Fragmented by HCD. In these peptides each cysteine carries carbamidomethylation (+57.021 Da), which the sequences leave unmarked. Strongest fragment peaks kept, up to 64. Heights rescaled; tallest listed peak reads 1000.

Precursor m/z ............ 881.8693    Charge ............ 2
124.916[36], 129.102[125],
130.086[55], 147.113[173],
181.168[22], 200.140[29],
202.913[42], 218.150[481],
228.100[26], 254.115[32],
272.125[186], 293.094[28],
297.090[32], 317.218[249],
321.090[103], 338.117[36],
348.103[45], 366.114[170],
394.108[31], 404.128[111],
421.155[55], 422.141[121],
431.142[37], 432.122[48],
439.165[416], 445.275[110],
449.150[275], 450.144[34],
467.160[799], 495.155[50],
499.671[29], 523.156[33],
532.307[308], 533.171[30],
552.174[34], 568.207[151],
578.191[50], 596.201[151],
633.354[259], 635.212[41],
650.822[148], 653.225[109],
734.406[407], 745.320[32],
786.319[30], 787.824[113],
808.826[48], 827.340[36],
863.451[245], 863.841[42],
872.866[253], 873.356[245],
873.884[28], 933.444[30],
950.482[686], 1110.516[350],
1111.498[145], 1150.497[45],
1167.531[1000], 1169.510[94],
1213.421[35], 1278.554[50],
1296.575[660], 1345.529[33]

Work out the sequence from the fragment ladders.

A precursor at m/z 881.8693 with charge 2+ means a neutral mass of 1761.724 Da.

y series, C-terminal end first, starting from the mass of water plus a proton (19.018):
y1 147.113: +128.095 = K
y2 218.150: +71.037 = A
y3 317.218: +99.068 = V
y4 445.275: +128.057 = Q
y5 532.307: +87.032 = S
y6 633.354: +101.047 = T
y7 734.406: +101.052 = T
y8 863.451: +129.045 = E
y9 950.482: +87.031 = S
y10 1110.516: +160.034 = C(+57.02)
y11 1167.531: +57.015 = G
y12 1296.575: +129.044 = E
From the final y ion to the whole peptide (MH+): 466.16 = an unresolved gap

b series, read from the N-terminus, beginning at a proton (1.007):
b(n) 467.160: +466.153 = an unresolved gap
b(n) 596.201: +129.041 = E
b(n) 653.225: +57.024 = G

From these steps alone: <466.153>EGCSETTSQVAK.

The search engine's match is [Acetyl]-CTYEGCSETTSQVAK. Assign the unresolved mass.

[Acetyl]-C[Carbamidomethyl]TY accounts for the 466.153 gap (calc. 466.152).
Total: 1761.719 Da calculated, 1761.724 Da from the precursor.

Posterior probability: 0.85
Next best: [Acetyl]-CYTEGCSETTSQVAK - 0.10
Peak labels under the best match: 129.102 [y1-H2O], 130.086 [y1-NH3], 147.113 [y1], 200.140 [y2-H2O], 218.150 [y2], 317.218 [y3], 439.165 [a3], 445.275 [y4], 449.150 [b3-H2O], 467.160 [b3], 532.307 [y5], 568.207 [a4], 578.191 [b4-H2O], 596.201 [b4], 633.354 [y6], 635.212 [b5-H2O], 653.225 [b5], 734.406 [y7], 863.451 [y8], 872.866 [precursor-H2O++], 873.356 [precursor-NH3++], 933.444 [y9-NH3], 950.482 [y9], 1110.516 [y10], 1150.497 [y11-NH3], 1167.531 [y11], 1213.421 [b10-H2O], 1278.554 [y12-H2O], 1296.575 [y12]